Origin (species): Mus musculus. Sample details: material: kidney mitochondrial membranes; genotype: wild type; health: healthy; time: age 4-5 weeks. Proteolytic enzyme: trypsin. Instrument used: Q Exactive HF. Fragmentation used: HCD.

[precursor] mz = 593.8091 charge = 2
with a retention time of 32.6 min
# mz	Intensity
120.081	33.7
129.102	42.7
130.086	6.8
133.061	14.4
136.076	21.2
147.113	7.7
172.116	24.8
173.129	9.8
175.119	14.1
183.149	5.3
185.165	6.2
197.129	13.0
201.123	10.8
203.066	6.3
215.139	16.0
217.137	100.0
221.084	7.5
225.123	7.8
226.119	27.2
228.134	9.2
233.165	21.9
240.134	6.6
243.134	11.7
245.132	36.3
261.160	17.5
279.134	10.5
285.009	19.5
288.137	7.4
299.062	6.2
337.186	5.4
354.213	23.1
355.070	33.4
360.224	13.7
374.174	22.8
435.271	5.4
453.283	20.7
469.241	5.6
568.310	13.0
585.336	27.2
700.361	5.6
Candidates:
1. MLEIDPQKVN [0.99]
Modifications: none | Elemental formula: C51H87N13O17S | Calculated mass: 1185.6064 Da | Mass error: -2.3 ppm | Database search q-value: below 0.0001 | Protein's organism: Mus musculus | Neutral mass: 1185.604 Da | Peptide ends: one end was not made by the enzyme
Marked peaks: y1 = 133.061; y3 = 360.224; y5 = 585.336; y6 = 700.361; b2 = 245.132; b3 = 374.174; y5-NH3 = 568.310; a2 = 217.137; internal-PQK = 354.213; internal-PQKV = 453.283; internal-DPQK = 469.241